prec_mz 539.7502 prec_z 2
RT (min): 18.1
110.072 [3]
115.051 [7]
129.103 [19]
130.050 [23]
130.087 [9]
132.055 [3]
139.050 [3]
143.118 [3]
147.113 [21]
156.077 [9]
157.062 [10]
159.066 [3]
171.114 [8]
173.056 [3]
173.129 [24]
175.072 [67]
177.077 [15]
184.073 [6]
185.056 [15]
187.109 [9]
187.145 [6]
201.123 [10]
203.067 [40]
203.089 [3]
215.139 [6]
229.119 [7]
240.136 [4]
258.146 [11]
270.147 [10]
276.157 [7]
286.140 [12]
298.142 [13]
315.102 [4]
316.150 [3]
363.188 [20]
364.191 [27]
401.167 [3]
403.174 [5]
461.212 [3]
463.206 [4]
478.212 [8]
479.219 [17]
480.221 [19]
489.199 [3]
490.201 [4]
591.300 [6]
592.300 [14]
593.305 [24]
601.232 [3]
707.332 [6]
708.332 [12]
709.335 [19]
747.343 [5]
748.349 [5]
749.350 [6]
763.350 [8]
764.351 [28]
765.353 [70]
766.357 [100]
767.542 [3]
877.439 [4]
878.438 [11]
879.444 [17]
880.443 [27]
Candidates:
1. DSLGDIDSEK (prob. 99%)
Formula: C43H71N11O21; Calculated mass: 1077.4826 Da; Protein's organism: Homo sapiens; Measured neutral mass: 1077.486 Da; Residues whose order the peaks leave open: D1-S2, G4-D5
Fragment ions:
y1-H2O+ 129.103
y1-NH3+ 130.087
y1+ 147.113
a2+ 175.072
b2-H2O+ 185.056
b2+ 203.067
y2-H2O+ 258.146
y2+ 276.157
internal-LGD 286.140
b3-H2O+ 298.142
b3+ 316.150
y3+ 363.188
internal-GDID 401.167
y4+ 478.212
y5+ 591.300
y7+ 763.350

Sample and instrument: The sample was obtained from Homo sapiens. 293T cells transfected with FLAG-DDHD2, treated 24 h with oleic acid, lysed in NP-40; anti-FLAG immunoprecipitation, FLAG peptide elution; LC-MS/MS on Orbitrap Fusion Lumos. Enzyme: trypsin. MS instrument: Orbitrap Fusion Lumos | fragmentation: HCD.